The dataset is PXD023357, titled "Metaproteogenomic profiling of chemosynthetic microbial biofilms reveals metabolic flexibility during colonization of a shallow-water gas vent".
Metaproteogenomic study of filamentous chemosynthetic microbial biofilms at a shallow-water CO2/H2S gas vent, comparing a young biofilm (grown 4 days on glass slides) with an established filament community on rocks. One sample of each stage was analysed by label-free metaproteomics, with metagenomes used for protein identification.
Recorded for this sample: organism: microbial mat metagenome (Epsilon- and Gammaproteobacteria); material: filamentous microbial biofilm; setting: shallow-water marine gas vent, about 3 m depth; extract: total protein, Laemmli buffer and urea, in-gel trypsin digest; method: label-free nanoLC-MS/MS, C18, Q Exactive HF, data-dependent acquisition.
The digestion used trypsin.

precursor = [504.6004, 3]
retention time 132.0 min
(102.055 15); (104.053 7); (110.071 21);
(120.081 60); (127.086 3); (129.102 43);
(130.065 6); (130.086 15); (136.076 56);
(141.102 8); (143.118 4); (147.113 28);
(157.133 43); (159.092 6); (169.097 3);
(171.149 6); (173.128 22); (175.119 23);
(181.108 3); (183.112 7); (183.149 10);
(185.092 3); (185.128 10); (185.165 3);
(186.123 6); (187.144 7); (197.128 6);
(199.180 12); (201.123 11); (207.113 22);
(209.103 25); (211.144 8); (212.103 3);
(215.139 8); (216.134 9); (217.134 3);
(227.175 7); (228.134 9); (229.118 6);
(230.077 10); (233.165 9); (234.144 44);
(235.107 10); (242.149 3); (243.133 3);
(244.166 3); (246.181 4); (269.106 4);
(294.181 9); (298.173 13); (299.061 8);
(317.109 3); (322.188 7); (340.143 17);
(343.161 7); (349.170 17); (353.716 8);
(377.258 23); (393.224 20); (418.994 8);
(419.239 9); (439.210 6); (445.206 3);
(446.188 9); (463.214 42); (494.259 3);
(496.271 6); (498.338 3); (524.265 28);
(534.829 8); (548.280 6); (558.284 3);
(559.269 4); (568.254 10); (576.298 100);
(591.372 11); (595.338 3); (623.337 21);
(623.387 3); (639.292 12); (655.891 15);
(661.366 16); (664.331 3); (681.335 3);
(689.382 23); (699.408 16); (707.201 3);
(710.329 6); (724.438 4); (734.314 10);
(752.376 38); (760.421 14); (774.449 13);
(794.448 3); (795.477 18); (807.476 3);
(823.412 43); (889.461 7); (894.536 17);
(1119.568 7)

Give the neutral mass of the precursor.
Evaluating 3 × (m/z − 1.00728) gives 1510.779 Da.

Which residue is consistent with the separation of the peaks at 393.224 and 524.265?
The two peaks differ by 131.041; this matches methionine (M), residue mass 131.040.

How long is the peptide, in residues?
14 residues in total.

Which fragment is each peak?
{"102.055": "imm(E)", "104.053": "imm(M)", "110.071": "imm(H)", "129.102": "y1-H2O", "130.086": "y1-NH3", "147.113": "y1", "157.133": "a2", "181.108": "internal-AH-CO", "185.128": "b2", "199.180": "internal-IL-CO", "201.123": "internal-VE-CO", "209.103": "internal-AH", "216.134": "y2-H2O", "227.175": "internal-IL", "228.134": "internal-LN", "229.118": "internal-VE", "230.077": "internal-ND", "234.144": "y2", "269.106": "internal-HM", "317.109": "internal-NDS", "322.188": "internal-IAH", "340.143": "internal-AHM", "343.161": "internal-LND", "349.170": "y3", "393.224": "b4", "439.210": "internal-AHMV", "445.206": "y4-H2O", "446.188": "y4-NH3", "463.214": "y4", "496.271": "a5", "524.265": "b5", "558.284": "y5-H2O", "559.269": "y5-NH3", "576.298": "y5", "595.338": "a6", "623.337": "b6", "664.331": "y12²⁺", "689.382": "y6", "752.376": "b7", "760.421": "y7", "823.412": "b8", "889.461": "y8", "1119.568": "y10"}

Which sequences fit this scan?
1. AIAHMVEAILNDSK (0.99)